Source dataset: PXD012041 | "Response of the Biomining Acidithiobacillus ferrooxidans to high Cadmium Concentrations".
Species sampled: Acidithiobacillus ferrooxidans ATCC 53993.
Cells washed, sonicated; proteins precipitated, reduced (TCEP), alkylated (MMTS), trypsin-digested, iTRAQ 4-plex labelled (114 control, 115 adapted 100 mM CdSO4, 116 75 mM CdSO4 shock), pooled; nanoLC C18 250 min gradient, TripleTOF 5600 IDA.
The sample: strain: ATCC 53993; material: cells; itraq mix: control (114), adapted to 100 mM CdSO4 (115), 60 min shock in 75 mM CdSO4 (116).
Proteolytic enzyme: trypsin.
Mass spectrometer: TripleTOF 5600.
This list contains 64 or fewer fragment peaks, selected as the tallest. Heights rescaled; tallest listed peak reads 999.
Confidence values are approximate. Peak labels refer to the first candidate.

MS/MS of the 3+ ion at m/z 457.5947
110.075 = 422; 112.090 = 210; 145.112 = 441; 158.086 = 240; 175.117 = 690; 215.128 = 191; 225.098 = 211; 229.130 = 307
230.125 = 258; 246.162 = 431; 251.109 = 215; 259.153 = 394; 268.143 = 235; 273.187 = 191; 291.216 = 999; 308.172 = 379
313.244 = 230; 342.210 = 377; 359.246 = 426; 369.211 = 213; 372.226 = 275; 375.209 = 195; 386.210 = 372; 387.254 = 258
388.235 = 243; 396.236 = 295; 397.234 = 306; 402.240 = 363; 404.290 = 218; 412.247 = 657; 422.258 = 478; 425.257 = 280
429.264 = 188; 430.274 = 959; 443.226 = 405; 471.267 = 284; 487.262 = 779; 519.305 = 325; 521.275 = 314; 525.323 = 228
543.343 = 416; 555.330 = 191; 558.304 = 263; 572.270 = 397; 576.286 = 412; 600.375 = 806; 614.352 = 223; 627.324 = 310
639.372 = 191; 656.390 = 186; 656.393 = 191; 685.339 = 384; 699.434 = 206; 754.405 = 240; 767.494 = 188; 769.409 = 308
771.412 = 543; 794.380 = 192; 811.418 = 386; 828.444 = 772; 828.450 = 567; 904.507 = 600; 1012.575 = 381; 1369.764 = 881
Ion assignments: 175.117 is y1, 359.246 is y3, 430.274 is y4, 600.375 is y6, 429.264 is b2, 656.393 is b4, 771.412 is b5, 386.210 is b5^2, 828.444 is b6, 471.267 is b7^2, 1012.575 is b8, 229.130 is y2-17, 342.210 is y3-17, 412.247 is b2-17, 525.323 is b3-17, 639.372 is b4-17, 754.405 is b5-17, 811.418 is b6-17
Sequences that fit:
1. (+144.10)-QRLNDGIALAR (prob. 0.99)
Calculated monoisotopic mass: 1369.7912 Da | Matched intensity: 34% | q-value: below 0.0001 | Taxon: Acidithiobacillus ferrooxidans | Measured neutral mass: 1369.762 Da